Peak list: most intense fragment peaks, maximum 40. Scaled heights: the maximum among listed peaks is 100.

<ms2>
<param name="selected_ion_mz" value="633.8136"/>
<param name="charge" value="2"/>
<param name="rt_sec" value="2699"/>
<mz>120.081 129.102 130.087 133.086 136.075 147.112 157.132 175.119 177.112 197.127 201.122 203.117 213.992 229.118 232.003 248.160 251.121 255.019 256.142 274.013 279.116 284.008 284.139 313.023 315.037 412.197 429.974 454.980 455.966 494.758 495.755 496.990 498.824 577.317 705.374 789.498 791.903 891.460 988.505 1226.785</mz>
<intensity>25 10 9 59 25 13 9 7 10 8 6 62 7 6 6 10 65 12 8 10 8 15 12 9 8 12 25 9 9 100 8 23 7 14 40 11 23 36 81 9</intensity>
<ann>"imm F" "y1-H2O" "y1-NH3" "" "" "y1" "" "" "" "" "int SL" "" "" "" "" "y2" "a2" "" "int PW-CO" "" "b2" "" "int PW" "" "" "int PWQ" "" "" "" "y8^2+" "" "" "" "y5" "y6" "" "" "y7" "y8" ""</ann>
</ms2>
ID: FMPWQSLETK
Confidence in the match: 99%
Competing matches: n/a
Formula: C59H87N13O16S
Theoretical neutral mass: 1265.6114 Da
Precursor mass error: +0.9 ppm
Share of listed intensity explained: 54%
From protein: Zinc finger protein 214 (ZNF214, Q9UL59)
Location: 136-145
Species: Homo sapiens
Observed mass: 1265.613 Da

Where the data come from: organism=Homo sapiens. Tandem mass spectra were obtained by HCD.